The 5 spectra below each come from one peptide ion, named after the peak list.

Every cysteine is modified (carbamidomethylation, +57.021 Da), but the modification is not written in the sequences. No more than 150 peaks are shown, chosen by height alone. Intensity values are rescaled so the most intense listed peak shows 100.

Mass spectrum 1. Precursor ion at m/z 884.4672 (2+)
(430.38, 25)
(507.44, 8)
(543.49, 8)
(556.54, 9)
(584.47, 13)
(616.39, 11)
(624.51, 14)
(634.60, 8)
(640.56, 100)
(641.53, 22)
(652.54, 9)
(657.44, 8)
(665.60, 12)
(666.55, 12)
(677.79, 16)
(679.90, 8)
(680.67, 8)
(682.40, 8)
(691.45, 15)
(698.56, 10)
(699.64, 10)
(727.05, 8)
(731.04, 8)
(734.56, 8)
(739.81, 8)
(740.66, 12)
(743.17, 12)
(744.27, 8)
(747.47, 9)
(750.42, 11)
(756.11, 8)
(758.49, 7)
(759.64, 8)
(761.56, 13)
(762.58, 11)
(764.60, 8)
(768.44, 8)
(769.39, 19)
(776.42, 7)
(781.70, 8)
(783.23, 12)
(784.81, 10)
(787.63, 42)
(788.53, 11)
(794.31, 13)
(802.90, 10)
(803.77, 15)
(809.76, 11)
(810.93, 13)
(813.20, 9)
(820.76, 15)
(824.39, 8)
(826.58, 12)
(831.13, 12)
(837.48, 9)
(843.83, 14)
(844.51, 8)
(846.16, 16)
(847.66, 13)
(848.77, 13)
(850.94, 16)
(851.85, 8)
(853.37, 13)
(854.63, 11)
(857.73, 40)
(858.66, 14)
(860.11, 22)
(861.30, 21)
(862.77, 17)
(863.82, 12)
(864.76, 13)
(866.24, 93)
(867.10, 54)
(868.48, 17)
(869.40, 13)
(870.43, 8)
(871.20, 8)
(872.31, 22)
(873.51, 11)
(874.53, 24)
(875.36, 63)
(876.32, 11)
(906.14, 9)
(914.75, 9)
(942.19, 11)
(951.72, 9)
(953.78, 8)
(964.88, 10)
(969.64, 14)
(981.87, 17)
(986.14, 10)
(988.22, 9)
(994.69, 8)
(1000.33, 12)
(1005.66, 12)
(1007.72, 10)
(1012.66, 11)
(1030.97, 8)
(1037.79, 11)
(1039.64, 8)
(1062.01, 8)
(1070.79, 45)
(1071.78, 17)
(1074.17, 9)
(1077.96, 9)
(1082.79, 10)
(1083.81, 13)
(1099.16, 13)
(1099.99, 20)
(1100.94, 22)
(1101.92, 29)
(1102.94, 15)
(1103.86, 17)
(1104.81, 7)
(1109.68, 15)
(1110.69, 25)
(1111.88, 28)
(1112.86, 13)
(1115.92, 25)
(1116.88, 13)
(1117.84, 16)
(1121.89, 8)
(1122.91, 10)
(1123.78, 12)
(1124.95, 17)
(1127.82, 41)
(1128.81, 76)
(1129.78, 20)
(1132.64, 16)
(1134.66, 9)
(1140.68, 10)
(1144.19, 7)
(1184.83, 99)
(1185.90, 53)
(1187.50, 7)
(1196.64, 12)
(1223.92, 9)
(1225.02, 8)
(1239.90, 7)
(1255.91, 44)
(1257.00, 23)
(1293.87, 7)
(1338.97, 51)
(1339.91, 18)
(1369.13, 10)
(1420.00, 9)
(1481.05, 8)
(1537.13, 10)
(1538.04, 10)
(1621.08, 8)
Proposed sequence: DAVNLAGGPWFPLPTGR (confidence 99%)
Assigned peaks: 430.38 y4, 543.49 y5, 640.56 y6, 787.63 y7, 1070.79 y9, 1127.82 y10, 1184.83 y11, 1255.91 y12, 584.47 b6, 641.53 b7, 698.56 b8, 1128.81 b11, 1338.97 b13, 624.51 b7-NH3, 1110.69 b11-H2O, 556.54 a6, 875.36 precursor-H2O(2+), 788.53 y7 13C, 1071.78 y9 13C, 1129.78 b11 13C, 1185.90 y11 13C, 1257.00 y12 13C, 1339.91 b13 13C

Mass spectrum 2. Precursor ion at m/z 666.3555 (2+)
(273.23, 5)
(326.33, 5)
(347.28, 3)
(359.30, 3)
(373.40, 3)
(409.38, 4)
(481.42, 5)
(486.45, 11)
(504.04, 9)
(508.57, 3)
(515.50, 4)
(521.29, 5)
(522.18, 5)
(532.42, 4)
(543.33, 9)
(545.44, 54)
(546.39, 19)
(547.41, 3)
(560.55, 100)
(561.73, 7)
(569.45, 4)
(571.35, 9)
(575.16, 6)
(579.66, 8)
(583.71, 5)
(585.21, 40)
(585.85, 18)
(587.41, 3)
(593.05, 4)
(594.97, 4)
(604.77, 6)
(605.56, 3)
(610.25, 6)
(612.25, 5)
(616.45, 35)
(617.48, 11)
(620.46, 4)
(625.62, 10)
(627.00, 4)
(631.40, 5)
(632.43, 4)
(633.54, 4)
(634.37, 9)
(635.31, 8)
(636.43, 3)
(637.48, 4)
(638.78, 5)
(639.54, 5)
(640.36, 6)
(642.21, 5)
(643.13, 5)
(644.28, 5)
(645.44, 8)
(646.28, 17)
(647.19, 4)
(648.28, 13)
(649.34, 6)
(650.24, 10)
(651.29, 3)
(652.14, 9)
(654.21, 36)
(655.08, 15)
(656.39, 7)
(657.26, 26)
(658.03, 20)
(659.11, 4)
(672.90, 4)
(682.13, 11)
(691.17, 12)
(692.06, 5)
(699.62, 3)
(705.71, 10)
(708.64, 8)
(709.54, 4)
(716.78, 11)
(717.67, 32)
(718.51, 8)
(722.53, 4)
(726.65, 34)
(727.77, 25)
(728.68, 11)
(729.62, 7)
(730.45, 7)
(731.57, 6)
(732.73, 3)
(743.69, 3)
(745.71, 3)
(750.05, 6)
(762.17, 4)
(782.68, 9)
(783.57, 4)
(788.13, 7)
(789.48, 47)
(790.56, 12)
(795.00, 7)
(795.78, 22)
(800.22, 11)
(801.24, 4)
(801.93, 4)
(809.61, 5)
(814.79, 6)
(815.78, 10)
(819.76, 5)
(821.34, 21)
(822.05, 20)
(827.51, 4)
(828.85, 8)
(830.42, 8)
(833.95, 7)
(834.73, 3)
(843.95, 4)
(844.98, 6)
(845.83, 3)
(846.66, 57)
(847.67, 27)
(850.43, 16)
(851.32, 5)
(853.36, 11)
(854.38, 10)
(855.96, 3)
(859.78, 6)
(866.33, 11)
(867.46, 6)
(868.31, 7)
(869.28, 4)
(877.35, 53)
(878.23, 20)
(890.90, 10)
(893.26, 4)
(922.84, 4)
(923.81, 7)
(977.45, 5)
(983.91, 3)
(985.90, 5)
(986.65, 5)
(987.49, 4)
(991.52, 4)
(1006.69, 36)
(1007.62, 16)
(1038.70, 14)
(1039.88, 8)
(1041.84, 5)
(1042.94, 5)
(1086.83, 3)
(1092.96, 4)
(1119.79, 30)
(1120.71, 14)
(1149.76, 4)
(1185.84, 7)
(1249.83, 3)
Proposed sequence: IVLCGPPSVDFK (confidence 99%)
Assigned peaks: 409.38 y3, 508.57 y4, 789.48 y7, 846.66 y8, 1006.69 y9, 504.04 y9(2+), 1119.79 y10, 560.55 y10(2+), 326.33 b3, 486.45 b4, 543.33 b5, 923.81 b9, 1038.70 b10, 1185.84 b11, 515.50 a5, 790.56 y7 13C, 847.67 y8 13C, 1007.62 y9 13C, 1039.88 b10 13C, 1120.71 y10 13C

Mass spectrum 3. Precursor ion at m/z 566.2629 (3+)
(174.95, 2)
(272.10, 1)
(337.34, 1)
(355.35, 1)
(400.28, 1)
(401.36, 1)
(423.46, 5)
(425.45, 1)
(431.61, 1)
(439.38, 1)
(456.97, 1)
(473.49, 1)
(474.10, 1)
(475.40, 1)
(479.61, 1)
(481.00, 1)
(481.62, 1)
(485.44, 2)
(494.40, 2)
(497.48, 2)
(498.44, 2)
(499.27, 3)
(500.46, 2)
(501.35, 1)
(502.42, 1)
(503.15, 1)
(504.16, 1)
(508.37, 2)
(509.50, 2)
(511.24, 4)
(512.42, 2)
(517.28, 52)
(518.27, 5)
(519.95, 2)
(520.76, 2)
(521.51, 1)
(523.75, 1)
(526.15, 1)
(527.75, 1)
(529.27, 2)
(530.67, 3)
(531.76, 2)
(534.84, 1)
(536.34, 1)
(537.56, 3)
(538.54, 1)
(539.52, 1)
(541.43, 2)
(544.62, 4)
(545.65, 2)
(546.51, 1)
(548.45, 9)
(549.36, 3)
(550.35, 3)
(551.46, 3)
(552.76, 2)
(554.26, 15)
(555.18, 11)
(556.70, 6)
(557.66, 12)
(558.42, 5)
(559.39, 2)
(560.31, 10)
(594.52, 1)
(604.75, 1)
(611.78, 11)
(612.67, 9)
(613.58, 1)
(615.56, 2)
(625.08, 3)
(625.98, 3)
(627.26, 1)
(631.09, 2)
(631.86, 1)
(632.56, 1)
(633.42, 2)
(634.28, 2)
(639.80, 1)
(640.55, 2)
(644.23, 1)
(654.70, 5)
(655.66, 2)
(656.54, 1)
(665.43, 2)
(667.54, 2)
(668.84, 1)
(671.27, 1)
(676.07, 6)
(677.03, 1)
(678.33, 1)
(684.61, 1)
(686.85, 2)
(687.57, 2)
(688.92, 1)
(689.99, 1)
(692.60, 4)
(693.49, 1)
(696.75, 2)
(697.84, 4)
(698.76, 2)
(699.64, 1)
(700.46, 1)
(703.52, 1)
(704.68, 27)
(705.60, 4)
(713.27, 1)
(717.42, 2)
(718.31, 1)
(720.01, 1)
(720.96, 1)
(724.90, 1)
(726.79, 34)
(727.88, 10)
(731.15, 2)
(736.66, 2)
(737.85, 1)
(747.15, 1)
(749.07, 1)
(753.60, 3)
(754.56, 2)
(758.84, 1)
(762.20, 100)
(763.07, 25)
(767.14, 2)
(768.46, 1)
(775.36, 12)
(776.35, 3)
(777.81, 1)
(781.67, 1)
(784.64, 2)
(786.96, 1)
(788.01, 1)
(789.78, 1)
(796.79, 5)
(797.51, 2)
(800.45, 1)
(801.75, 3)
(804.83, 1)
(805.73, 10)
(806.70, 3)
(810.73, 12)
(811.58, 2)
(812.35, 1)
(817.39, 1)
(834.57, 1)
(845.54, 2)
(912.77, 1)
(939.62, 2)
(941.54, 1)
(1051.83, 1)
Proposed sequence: SSDGQVYDSFWIHR (confidence 98%)
Assigned peaks: 845.54 y6, 611.78 y9(2+), 676.07 y10(2+), 704.68 y11(2+), 805.73 y13(2+), 762.20 y12(2+) or b13(2+), 560.31 precursor-H2O(3+)

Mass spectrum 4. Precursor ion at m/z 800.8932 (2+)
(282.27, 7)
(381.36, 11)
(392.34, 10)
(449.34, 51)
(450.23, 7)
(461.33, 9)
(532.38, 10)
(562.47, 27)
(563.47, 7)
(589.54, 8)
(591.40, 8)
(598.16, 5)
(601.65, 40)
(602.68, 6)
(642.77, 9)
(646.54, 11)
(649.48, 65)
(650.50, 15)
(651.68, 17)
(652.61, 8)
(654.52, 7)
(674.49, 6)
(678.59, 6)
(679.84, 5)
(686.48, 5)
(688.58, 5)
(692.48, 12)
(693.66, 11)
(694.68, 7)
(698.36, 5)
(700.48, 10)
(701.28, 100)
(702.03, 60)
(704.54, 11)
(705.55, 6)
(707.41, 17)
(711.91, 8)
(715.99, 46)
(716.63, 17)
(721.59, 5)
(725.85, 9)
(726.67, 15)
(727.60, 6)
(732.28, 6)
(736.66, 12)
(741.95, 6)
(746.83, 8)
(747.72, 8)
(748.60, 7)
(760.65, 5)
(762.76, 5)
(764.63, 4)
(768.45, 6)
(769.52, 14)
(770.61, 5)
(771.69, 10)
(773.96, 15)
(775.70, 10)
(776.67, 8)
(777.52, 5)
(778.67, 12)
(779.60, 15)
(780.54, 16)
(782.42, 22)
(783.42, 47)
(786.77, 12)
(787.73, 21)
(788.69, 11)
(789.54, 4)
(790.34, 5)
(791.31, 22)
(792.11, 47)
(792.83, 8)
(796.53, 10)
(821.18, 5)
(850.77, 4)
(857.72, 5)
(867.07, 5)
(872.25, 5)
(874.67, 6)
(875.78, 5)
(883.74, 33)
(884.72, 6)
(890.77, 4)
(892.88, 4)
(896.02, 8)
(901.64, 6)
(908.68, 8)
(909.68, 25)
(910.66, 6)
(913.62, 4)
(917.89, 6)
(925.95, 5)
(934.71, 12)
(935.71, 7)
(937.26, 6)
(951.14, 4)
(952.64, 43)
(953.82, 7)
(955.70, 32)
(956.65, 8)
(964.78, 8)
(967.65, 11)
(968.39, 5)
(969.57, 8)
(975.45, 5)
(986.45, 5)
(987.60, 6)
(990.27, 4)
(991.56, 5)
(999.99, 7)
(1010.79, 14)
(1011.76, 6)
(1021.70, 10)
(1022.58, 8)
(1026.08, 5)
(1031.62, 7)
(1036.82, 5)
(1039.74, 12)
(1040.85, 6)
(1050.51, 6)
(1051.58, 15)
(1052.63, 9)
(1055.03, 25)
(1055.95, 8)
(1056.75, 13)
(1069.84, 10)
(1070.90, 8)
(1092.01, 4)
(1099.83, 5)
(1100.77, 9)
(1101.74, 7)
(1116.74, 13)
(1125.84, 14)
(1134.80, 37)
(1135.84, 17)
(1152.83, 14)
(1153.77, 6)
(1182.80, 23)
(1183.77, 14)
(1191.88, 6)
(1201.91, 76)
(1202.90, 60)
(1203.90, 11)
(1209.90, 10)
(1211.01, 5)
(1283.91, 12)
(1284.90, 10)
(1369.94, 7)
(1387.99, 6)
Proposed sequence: AVFTGDTLFSIGCGR (confidence 99%)
Assigned peaks: 392.34 y3, 449.34 y4, 562.47 y5, 649.48 y6, 796.53 y7, 909.68 y8, 1010.79 y9, 1125.84 y10, 1182.80 y11, 715.99 y13(2+), 591.40 b6, 692.48 b7, 952.64 b9, 1039.74 b10, 1152.83 b11, 1209.90 b12, 1369.94 b13, 674.49 b7-H2O, 934.71 b9-H2O, 1021.70 b10-H2O, 1134.80 b11-H2O, 792.11 precursor-H2O(2+), 450.23 y4 13C, 650.50 y6 13C, 910.66 y8 13C, 935.71 b9-H2O 13C, 953.82 b9 13C, 1022.58 b10-H2O 13C, 1040.85 b10 13C, 1135.84 b11-H2O 13C, 1153.77 b11 13C, 1183.77 y11 13C, 1211.01 b12 13C

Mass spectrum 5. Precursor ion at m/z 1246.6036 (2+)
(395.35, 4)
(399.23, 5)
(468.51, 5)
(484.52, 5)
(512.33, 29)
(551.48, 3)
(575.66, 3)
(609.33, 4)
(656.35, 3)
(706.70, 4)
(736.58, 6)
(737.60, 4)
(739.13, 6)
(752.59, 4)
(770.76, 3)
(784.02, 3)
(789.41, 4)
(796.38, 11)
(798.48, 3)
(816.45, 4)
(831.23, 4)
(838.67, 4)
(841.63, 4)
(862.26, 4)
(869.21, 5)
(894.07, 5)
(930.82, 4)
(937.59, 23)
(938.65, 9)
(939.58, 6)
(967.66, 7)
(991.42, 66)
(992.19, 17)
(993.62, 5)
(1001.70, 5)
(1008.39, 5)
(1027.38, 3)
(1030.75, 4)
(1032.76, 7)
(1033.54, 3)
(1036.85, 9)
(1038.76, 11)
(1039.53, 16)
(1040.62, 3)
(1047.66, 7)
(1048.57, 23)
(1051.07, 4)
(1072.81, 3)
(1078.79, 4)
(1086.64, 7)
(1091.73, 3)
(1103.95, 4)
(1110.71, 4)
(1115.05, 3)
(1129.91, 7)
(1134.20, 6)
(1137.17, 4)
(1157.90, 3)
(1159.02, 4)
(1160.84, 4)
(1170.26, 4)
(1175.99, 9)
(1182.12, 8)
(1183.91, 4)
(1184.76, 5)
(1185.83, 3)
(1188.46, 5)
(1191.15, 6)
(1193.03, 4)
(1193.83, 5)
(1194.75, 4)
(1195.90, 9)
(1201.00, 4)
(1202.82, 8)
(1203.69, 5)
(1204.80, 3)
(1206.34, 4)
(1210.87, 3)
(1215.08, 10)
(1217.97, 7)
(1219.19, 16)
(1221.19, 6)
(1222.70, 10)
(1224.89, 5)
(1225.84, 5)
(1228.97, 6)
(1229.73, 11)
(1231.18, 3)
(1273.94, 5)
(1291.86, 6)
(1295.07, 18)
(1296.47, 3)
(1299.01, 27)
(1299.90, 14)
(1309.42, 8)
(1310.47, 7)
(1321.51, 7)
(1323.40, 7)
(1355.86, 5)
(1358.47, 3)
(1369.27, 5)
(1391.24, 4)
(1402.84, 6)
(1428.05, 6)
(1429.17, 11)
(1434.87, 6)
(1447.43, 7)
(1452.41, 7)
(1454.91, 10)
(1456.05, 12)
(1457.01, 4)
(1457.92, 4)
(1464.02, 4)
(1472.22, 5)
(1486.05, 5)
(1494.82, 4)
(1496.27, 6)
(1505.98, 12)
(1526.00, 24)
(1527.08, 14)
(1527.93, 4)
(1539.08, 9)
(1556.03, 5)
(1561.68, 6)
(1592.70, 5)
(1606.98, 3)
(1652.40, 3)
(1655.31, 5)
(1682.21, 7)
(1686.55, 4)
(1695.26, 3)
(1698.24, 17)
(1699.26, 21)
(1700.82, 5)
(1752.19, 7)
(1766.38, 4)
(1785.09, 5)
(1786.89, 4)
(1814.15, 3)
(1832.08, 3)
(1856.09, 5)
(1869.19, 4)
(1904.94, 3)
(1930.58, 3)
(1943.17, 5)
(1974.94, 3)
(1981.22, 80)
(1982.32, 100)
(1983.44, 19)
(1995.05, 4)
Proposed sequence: DPADIPWGDAGVDFVVEASGVFTK (confidence 90%)
Assigned peaks: 395.35 y3, 551.48 y5, 838.67 y8, 937.59 y9, 1036.85 y10, 1183.91 y11, 1299.01 y12, 1454.91 y14, 1526.00 y15, 1698.24 y17, 1981.22 y19, 991.42 y19(2+), 399.23 b4, 512.33 b5, 967.66 b9, 1038.76 b10, 1556.03 b15, 1291.86 b13-H2O, 484.52 a5, 938.65 y9 13C, 1299.90 y12 13C, 1527.08 y15 13C, 1699.26 y17 13C, 1982.32 y19 13C

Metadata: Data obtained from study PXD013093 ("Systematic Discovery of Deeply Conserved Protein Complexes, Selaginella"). Sample origin: Selaginella moellendorffii. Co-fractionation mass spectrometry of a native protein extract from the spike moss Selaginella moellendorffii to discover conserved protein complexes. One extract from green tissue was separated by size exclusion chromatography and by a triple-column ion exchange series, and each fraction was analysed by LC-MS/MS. Sample conditions: run type: fraction series; material: green tissue; extract: native protein extract, size exclusion chromatography; fraction: SEC fraction 30. Enzyme used for proteolysis: trypsin. Recorded on Orbitrap Fusion Lumos. Fragment masses are of low resolution, good to about 0.5 m/z.